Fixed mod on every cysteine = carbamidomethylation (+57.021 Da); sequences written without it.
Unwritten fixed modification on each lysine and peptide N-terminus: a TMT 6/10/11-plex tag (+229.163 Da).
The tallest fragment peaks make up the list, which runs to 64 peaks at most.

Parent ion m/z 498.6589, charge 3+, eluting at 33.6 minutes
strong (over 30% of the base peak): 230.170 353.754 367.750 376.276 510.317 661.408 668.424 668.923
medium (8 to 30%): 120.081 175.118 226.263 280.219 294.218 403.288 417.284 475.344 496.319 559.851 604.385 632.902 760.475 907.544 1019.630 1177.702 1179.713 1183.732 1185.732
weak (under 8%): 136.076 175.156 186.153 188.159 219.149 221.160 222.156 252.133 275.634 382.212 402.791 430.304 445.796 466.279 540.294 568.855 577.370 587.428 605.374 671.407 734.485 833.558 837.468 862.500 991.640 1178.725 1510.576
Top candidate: KFVGEVK [confident]
Chemical formula: C62[13C]12H123N12[15N]3O16
Bond coverage: 6 of 6
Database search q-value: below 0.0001
Protein: V-type proton ATPase 116 kDa subunit a 2 (ATP6V0A2, Q9Y487)
Position in protein: 50-56
Protein's organism: Homo sapiens
Precursor neutral mass: 1492.955 Da
Peak labels: imm. F 120.081, whole tag 230.170, b(1)++ 294.218, b(2)++ 367.750, y(1) 376.276, b(3)++ 417.284, b(4)++ 445.796, y(2) 475.344, b(5)++ 510.317, b(6)++ 559.851, b(1) 587.428, y(3) 604.385, y(4) 661.408, y(5) 760.475, b(3) 833.558, y(6) 907.544, b(5) 1019.630

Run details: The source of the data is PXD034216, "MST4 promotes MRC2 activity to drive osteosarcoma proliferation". Source species: Homo sapiens. Sample details: strain: SaOS-2; material: osteosarcoma cells; tmt mix: MST4 overexpression and empty vector control, three replicates each. enzyme=trypsin. The peptide ions were fragmented by HCD; the mass spectrometer was Orbitrap Fusion.